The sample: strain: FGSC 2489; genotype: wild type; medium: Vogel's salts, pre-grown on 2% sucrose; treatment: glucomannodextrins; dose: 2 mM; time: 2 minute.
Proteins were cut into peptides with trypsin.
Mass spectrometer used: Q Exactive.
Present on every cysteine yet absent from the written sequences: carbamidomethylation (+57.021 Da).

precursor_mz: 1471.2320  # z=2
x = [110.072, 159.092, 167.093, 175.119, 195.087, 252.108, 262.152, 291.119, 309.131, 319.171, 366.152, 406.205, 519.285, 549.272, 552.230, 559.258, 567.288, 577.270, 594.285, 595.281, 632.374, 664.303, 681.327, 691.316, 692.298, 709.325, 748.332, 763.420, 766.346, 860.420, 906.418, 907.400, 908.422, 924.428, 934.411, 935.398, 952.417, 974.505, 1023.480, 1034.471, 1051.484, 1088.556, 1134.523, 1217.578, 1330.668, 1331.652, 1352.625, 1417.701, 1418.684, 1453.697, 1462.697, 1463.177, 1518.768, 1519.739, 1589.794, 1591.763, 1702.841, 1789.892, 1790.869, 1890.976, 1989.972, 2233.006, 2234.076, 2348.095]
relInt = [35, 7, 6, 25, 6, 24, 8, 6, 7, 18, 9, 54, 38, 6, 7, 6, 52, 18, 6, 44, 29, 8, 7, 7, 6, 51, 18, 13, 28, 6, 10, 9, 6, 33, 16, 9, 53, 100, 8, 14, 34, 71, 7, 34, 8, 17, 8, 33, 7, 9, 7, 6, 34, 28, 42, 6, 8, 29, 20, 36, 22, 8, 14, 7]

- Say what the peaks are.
  y1 +R 175.119; y2 +S 262.152; y3 +G 319.171; y4 +S 406.205; y5 +L 519.285; y6 +L 632.374; y7 +M 763.420; y9 +PN 974.505; y10 +N 1088.556; y11 +E 1217.578; y12 +L 1330.668; y13 +S 1417.701; y14 +T 1518.768; y15 +A 1589.794; y17 +SL 1789.892; y18 +T 1890.976; b6 595.281; b7 +N 709.325; b8 +G 766.346; b9 +W 952.417; b10 +V 1051.484; y8-NH3 860.420; b6-H2O 577.270; b7-H2O 691.316; b7-NH3 692.298; b8-H2O 748.332; b9-H2O 934.411; b9-NH3 935.398; b10-NH3 1034.471; b11-H2O 1134.523; b26-H2O 2+ 1331.652; a6 567.288; a7 681.327; a9 924.428; prec-NH3 2+ 1462.697; internal GH-CO 167.093; internal GH 195.087; internal HN 252.108; internal GHN 309.131; internal GHNG 366.152; H immonium 110.072; W immonium 159.092

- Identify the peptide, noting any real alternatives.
  #1 GTLEGHNGWVTSLATSLENPNMLLSGSR, probability 99%

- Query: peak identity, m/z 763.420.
  The ion y7 accounts for m/z 763.420: the last 7 residues (MLLSGSR), charge 1+.

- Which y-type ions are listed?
  y1, y2, y3, y4, y5, y6, y7, y9, y10, y11, y12, y13, y14, y15, y17 and y18.